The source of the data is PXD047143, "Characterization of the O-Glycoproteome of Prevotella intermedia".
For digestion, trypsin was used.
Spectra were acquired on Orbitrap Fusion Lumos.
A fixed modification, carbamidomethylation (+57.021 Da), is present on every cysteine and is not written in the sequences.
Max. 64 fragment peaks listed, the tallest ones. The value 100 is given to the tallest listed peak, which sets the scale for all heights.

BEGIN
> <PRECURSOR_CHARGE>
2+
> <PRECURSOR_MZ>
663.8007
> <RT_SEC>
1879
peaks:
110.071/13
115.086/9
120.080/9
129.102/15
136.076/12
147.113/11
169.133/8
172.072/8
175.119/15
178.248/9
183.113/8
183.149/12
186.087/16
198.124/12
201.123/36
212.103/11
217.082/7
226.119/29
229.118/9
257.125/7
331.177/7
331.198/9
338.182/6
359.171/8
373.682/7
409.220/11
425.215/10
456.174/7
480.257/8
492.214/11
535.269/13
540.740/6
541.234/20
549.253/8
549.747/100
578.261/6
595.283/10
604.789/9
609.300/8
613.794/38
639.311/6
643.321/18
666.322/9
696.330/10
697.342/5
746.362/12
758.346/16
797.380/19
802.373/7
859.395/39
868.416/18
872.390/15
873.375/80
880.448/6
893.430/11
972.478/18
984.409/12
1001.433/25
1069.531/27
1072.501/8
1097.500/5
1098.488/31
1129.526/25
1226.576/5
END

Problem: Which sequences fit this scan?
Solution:
1) EVPQDDFASYR [0.99]

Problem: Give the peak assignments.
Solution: 175.119 -> y1, 338.182 -> y2, 425.215 -> y3, 643.321 -> y5, 758.346 -> y6, 873.375 -> y7, 1001.433 -> y8, 1098.488 -> y9, 549.747 -> y9^2, 229.118 -> b2, 984.409 -> y8-NH3, 492.214 -> y8-H2O^2, 540.740 -> y9-H2O^2, 541.234 -> y9-NH3^2, 201.123 -> a2, 198.124 -> internal-PQ-CO, 226.119 -> internal-PQ, 456.174 -> internal-PQDD, 120.080 -> imm. F, 136.076 -> imm. Y
Likely interfering peptide: ANAPIGYTAYER, charge 2, m/z 663.33; its peaks: 186.087 -> b2, 257.125 -> b3, 639.311 -> y5, 802.373 -> y6, 859.395 -> y7, 972.478 -> y8, 1069.531 -> y9